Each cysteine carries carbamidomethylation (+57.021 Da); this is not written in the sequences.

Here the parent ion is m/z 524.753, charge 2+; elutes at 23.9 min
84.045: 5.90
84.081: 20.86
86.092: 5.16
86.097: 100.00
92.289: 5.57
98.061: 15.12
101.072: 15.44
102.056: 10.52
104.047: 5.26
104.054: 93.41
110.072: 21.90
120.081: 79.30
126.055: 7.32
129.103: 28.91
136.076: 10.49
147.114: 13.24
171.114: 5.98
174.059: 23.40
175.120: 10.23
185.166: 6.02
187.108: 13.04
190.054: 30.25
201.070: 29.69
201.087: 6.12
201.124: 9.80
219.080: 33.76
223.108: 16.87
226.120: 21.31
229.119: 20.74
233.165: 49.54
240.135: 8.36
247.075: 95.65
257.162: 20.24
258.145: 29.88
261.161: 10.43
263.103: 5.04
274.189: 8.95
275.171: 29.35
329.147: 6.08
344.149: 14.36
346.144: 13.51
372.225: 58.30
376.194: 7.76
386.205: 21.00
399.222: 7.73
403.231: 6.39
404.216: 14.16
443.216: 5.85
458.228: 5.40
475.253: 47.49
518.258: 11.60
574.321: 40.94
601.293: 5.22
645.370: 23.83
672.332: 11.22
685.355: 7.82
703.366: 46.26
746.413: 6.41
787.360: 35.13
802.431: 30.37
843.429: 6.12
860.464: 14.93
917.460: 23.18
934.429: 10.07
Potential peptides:
* MDVEVAEQK (confidence 99%)
Elemental formula: C43H73N11O17S
Calculated mass: 1047.4907 Da
Intensity explained: 49%
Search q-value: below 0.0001
Matched peaks: y1 (147.114) | y2 (275.171) | y3 (404.216) | y4 (475.253) | y5 (574.321) | y6 (703.366) | y7 (802.431) | y8 (917.460) | b2 (247.075) | b3 (346.144) | y1-H2O (129.103) | y2-H2O (257.162) | y2-NH3 (258.145) | y3-H2O (386.205) | y4-NH3 (458.228) | y6-H2O (685.355) | a2 (219.080) | int AEQ (329.147) | int DVE (344.149) | int VEVA (399.222) | int DVEV (443.216) | immonium E-H2O (84.045) | immonium K-NH3 (84.081) | immonium Q (101.072) | immonium E (102.056) | immonium M (104.054)

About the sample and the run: The sample is from Fusarium graminearum. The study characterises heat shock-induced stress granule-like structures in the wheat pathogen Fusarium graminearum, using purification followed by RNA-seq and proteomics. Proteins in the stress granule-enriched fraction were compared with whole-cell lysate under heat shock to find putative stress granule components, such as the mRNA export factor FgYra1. Sample details: extract: stress granule-enriched fraction. Proteins were cut into peptides with trypsin. The peptides were measured on Q Exactive.